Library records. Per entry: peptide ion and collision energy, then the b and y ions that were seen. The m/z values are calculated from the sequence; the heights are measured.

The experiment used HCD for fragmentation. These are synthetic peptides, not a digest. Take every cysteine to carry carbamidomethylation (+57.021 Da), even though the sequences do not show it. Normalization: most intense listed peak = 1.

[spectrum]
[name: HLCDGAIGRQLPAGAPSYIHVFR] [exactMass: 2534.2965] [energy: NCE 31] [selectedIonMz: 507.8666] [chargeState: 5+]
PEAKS
175.119(0.06) y(1)
251.150(0.19) b(2)
263.608(0.02) b(4)²⁺
279.661(0.08) y(4)²⁺
292.118(0.03) b(5)²⁺
322.187(0.08) y(2)
327.637(0.02) b(6)²⁺
336.203(0.02) y(5)²⁺
340.187(0.23) y(8)³⁺
370.182(0.02) b(10)³⁺
407.877(0.02) b(11)³⁺
411.181(0.02) b(3)
417.735(0.07) y(6)²⁺
421.256(0.13) y(3)
438.903(0.15) y(12)³⁺
461.251(0.17) y(7)²⁺
490.740(0.08) b(9)²⁺
509.777(1.00) y(8)²⁺
526.208(0.06) b(4)
545.296(0.06) y(9)²⁺
554.769(0.69) b(10)²⁺
558.315(0.33) y(4)
573.806(0.13) y(10)²⁺
583.229(0.17) b(5)
590.325(0.06) y(16)³⁺
609.325(0.09) y(11)²⁺
611.311(0.85) b(11)²⁺
628.020(0.03) y(17)³⁺
654.266(0.23) b(6)
657.851(0.08) y(12)²⁺
671.399(0.14) y(5)
695.356(0.05) b(13)²⁺
723.867(0.31) b(14)²⁺
759.386(0.04) b(15)²⁺
834.462(0.11) y(6)
921.494(0.17) y(7)
1018.547(0.19) y(8)
1146.605(0.03) y(10)
1217.643(0.02) y(11)

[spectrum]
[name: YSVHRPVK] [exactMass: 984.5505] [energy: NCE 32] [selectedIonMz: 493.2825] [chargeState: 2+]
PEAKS
147.113(0.20) y(1)
246.181(0.03) y(2)
251.103(0.33) b(2)
318.701(0.57) y(5)²⁺
322.169(0.04) b(5)²⁺
343.234(0.20) y(3)
368.235(0.58) y(6)²⁺
370.696(0.03) b(6)²⁺
411.751(0.93) y(7)²⁺
420.230(0.14) b(7)²⁺
487.230(0.09) b(4)
499.335(0.41) y(4)
636.394(1.00) y(5)
643.331(0.18) b(5)
735.462(0.42) y(6)
822.494(0.39) y(7)
839.452(0.13) b(7)

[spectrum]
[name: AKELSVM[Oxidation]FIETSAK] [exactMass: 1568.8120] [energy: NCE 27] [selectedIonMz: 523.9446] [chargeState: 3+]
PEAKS
147.113(0.05) y(1)
200.139(0.12) b(2)
218.150(0.04) y(2)
265.153(0.01) b(5)²⁺
305.182(0.07) y(3)
314.687(0.03) b(6)²⁺
324.682(0.08) y(6)²⁺
329.182(0.05) b(3)
388.205(0.27) b(7)²⁺
398.216(0.08) y(7)²⁺
406.230(0.21) y(4)
442.266(0.13) b(4)
461.739(0.06) b(8)²⁺
471.734(0.39) y(8)²⁺
521.268(0.07) y(9)²⁺
529.298(0.12) b(5)
535.272(1.00) y(5)
564.784(0.03) y(10)²⁺
621.326(0.02) y(11)²⁺
628.366(0.46) b(6)
648.356(0.56) y(6)
676.842(0.01) b(12)²⁺
749.895(0.04) y(13)²⁺
775.402(0.25) b(7)
795.425(0.93) y(7)
922.470(0.21) b(8)
942.460(0.17) y(8)
1035.554(0.01) b(9)
1041.529(0.01) y(9)
1128.561(0.01) y(10)
1164.597(0.01) b(10)

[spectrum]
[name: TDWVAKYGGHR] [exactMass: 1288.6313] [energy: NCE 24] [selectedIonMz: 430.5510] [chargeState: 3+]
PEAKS
175.119(0.04) y(1)
185.103(0.01) y(3)²⁺
213.614(0.01) y(4)²⁺
217.082(0.27) b(2)
295.146(0.03) y(5)²⁺
312.178(0.01) y(2)
351.184(0.01) b(6)²⁺
359.193(0.09) y(6)²⁺
369.199(0.03) y(3)
394.712(0.29) y(7)²⁺
403.161(0.07) b(3)
426.221(0.14) y(4)
444.246(0.41) y(8)²⁺
502.230(0.02) b(4)
537.286(1.00) y(9)²⁺
573.267(0.01) b(5)
589.284(0.23) y(5)
594.799(0.31) y(10)²⁺
701.362(0.01) b(6)
717.379(0.05) y(6)
788.416(0.14) y(7)
864.425(0.01) b(7)
887.485(0.02) y(8)

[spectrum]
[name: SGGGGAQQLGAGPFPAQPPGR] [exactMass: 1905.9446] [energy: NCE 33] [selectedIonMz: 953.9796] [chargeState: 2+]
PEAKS
175.119(0.06) y(1)
232.140(0.03) y(2)
329.193(0.07) y(3)
387.162(0.05) b(6)
426.246(1.00) y(4)
515.221(0.10) b(7)
554.305(0.07) y(5)
643.279(0.09) b(8)
722.394(0.35) y(7)
756.363(0.09) b(9)
884.422(0.04) b(11)
966.516(0.17) y(9)
1023.537(0.41) y(10)
1094.574(0.15) y(11)
1151.596(0.58) y(12)
1264.680(0.26) y(13)
1392.738(0.14) y(14)
1520.797(0.06) y(15)